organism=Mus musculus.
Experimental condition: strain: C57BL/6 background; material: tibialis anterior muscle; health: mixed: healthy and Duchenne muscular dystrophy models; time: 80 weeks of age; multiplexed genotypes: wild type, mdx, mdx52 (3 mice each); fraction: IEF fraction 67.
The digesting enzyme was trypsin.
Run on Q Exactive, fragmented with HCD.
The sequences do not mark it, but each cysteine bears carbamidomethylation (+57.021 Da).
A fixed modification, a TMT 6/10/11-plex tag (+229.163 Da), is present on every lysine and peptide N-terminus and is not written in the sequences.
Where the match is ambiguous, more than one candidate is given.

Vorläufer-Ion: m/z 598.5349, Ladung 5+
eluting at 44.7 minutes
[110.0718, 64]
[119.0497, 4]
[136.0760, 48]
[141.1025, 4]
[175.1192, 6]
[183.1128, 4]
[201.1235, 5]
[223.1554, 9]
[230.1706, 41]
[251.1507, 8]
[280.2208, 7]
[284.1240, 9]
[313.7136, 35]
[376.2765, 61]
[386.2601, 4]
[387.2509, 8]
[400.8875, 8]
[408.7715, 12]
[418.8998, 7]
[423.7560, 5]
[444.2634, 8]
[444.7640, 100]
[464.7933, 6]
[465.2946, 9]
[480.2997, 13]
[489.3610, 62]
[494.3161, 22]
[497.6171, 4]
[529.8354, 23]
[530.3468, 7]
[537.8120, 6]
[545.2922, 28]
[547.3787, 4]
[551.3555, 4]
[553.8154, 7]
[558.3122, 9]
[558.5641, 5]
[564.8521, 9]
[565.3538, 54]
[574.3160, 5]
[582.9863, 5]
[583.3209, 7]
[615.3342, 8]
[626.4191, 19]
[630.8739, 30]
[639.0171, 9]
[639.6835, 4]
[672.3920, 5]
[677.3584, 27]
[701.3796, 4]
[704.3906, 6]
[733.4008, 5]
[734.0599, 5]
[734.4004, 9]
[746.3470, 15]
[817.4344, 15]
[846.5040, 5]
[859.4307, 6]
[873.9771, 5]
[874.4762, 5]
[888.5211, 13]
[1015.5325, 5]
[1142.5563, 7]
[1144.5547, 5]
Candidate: KGEDPFRTEDLPAN[Deamidated]LGYHLK - near certain, 98%
Formula: C127[13C]12H217N30[15N]3O39 | Calculated mass: 2987.6325 Da | Precursor error: +1.9 ppm | Bonds covered: 12 of 19 | From protein: AMP deaminase 1 (Ampd1, Q3V1D3) | Location: 188-207 | Taxon: Mus musculus
Annotated peaks: 444.7640: b4^2; 110.0718: immonium H; 489.3610: y2; 376.2765: y1; 136.0760: immonium Y; 230.1706: intact tag; 313.7136: y3^2; 545.2922: b10^3; 677.3584: b14^3; 626.4191: y3; 746.3470: internal PFRTED; 817.4344: b10^2; 888.5211: b4; 480.2997: y6^2; 223.1554: internal HL-CO; 734.4004: b16^3 isotope; 639.0171: b13^3; 284.1240: internal PAN[Deamidated]; 558.3122: b6-NH3^2; 387.2509: b3^2; 251.1507: internal HL; 615.3342: b12^3; 583.3209: b11^3 isotope; 537.8120: y7^2; 874.4762: b11^2 isotope; 734.0599: b16^3; 423.7560: y5^2; 846.5040: y5; 1015.5325: b14^2; 582.9863: b11^3; 873.9771: b11^2